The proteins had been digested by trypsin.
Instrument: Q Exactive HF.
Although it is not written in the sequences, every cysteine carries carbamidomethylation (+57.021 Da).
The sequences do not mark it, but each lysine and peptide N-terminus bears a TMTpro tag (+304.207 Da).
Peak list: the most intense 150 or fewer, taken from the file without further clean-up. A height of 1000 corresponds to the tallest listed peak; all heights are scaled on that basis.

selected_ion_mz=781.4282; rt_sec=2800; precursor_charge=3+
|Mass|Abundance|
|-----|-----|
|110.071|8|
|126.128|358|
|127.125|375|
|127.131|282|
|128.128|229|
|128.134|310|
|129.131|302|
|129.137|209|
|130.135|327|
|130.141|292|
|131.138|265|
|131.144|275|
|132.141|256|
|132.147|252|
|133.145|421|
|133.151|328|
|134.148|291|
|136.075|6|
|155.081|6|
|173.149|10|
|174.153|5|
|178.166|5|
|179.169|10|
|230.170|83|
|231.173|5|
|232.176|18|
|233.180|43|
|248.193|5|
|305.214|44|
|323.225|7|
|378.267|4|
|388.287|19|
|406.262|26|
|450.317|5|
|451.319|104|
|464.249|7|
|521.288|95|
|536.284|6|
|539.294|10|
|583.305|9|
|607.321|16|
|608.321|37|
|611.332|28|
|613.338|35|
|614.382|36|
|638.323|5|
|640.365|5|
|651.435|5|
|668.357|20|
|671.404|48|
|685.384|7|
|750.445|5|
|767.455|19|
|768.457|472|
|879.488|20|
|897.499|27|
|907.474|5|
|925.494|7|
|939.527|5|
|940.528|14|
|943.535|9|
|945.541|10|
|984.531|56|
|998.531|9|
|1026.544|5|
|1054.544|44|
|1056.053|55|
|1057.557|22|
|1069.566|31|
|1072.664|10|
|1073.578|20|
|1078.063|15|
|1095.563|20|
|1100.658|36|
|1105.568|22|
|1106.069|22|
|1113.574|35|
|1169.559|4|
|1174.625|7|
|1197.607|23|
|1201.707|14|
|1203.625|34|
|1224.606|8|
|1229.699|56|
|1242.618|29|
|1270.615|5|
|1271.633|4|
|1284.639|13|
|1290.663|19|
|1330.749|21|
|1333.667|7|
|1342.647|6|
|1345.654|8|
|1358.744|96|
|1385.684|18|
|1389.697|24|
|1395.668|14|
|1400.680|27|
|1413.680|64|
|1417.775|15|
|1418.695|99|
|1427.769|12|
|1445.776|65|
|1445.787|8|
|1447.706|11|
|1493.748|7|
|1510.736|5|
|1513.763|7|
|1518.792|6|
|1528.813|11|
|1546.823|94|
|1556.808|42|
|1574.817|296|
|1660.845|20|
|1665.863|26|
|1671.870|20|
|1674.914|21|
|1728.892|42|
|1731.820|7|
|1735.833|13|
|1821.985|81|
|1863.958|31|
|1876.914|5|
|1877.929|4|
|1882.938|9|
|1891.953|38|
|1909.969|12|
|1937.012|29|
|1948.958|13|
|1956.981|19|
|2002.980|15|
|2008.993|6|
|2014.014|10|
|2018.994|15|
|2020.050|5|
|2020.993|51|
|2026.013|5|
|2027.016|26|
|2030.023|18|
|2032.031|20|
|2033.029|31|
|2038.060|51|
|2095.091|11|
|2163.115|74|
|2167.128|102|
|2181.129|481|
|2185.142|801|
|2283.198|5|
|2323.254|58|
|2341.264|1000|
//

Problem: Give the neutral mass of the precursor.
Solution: (m/z − 1.00728) × 3 = 2341.263 Da.

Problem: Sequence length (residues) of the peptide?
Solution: Number of residues: 12.

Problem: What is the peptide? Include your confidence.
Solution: TDFKEESEPGYK [99%]

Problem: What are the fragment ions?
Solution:
mz,ion
768.46,y4
133.15,tag reporter
127.13,tag reporter
126.13,tag reporter
133.15,tag reporter
130.14,tag reporter
128.13,tag reporter
129.13,tag reporter
1574.82,b8
130.14,tag reporter
134.15,tag reporter
127.13,tag reporter
131.14,tag reporter
131.14,tag reporter
132.14,tag reporter
132.15,tag reporter
128.13,tag reporter
129.14,tag reporter
451.32,y1
1358.74,b6
521.29,b2
1546.82,a8
1821.99,y10
1445.78,b7
984.53,y6
1229.70,b5
671.40,y3
305.21,cleaved tag
1728.89,b10
1556.81,b8-H2O
1891.95,b11
614.38,y2
1100.66,b4
1113.57,y7
1863.96,a11
1242.62,y8
1937.01,y11
897.50,y5
406.26,b1
1330.75,a6
1674.91,y9
668.36,b3
1095.56,y7-H2O
879.49,y5-H2O
1671.87,b9
1417.78,a7
1201.71,a5
1427.77,b7-H2O
1072.66,a4
1224.61,y8-H2O
136.08,imm Y
640.37,a3
750.45,y4-H2O
378.27,a1

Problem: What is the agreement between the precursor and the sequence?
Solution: The deviation from the calculated m/z of 781.4281 is +0.2 ppm.

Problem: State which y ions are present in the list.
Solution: y1, y2, y3, y4, y5, y6, y7, y8, y9, y10 and y11.

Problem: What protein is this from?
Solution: Glutamine--tRNA ligase (Qars1, Q66H61), residues 617 to 628 (other genes whose proteins hold it: 1).